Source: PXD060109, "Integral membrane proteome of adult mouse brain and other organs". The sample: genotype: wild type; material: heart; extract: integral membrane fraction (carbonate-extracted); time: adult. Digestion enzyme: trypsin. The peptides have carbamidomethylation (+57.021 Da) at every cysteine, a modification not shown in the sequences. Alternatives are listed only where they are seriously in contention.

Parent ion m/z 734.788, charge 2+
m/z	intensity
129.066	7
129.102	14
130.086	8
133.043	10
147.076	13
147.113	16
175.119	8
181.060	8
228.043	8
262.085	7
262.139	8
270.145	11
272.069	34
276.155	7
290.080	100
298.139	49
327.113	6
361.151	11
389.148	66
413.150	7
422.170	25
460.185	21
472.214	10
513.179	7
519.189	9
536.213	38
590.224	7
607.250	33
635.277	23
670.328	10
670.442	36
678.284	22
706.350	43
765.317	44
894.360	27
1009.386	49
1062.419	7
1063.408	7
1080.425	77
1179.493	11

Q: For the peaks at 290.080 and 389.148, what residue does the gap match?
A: The gap amounts to 99.068; the matching residue is valine (V) at residue mass 99.068.

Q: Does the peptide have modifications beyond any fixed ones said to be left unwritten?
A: Yes. To report: formylation on the N-terminus.

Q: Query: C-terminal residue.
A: K, that is, lysine.

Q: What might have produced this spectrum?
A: {"[Formyl]-TCVADESAANCDK": "90%"}

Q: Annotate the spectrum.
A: y1 at 147.113 | y2 at 262.139 | y3 at 422.170 | y4 at 536.213 | y5 at 607.250 | y6 at 678.284 | y7 at 765.317 | y8 at 894.360 | y9 at 1009.386 | y10 at 1080.425 | y11 at 1179.493 | b2 at 290.080 | b3 at 389.148 | b4 at 460.185 | y1-H2O at 129.102 | y1-NH3 at 130.086 | y4-NH3 at 519.189 | y5-NH3 at 590.224 | y10-H2O at 1062.419 | b2-H2O at 272.069 | a2 at 262.085 | a3 at 361.151 | C(cam) immonium at 133.043

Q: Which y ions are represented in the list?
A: y1, y2, y3, y4, y5, y6, y7, y8, y9, y10 and y11.

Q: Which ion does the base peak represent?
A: m/z: 290.080 | Ion: b2 | Description: the first 2 residues (TC), charge 1+

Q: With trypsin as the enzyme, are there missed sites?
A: None were missed.